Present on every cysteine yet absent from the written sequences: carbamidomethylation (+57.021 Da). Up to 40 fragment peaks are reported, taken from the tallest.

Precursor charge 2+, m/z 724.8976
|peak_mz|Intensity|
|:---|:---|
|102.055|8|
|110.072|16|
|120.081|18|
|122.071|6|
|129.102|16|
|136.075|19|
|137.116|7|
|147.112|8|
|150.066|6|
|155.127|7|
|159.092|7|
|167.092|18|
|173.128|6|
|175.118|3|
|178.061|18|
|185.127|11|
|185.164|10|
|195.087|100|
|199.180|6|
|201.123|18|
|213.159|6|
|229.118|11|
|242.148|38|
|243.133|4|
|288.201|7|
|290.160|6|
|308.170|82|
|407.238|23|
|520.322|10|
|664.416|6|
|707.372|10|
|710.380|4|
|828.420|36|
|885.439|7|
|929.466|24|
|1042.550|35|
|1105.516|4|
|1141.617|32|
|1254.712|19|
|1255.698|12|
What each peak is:
185.13 y(1) +R(+10.01)
242.15 y(2) +G
828.42 y(8)
929.47 y(9) +T
1042.55 y(10) +L
1141.62 y(11) +V
1254.71 y(12) +L
195.09 b(2) +GH
308.17 b(3) +L
407.24 b(4) +V
520.32 b(5) +L
290.16 b(3)-H2O
167.09 a(2)
185.16 internal LV-CO
213.16 internal LV
110.07 imm(H)
120.08 imm(F)
Peptide candidates:
- GHLVLTPFGIGDGR(+10.01) [99%]
Mods: a heavy SILAC label on R14
Monoisotopic mass: 1447.7811 Da
Precursor mass error: -0.3 ppm
Explained intensity: 71%
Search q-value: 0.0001
Organism: Homo sapiens
Precursor neutral mass: 1447.781 Da

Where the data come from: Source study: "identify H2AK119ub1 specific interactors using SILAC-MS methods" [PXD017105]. The sample material stems from Homo sapiens. Experimental condition: strain: HEK293T; material: nuclear extract pull-down; extract: mononucleosome pull-down, in-gel digest; bait: H2AK119ub1 mononucleosome and unmodified H2A mononucleosome mixed. The peptides result from digestion with trypsin. Instrument used: Q Exactive. Fragmentation used: HCD.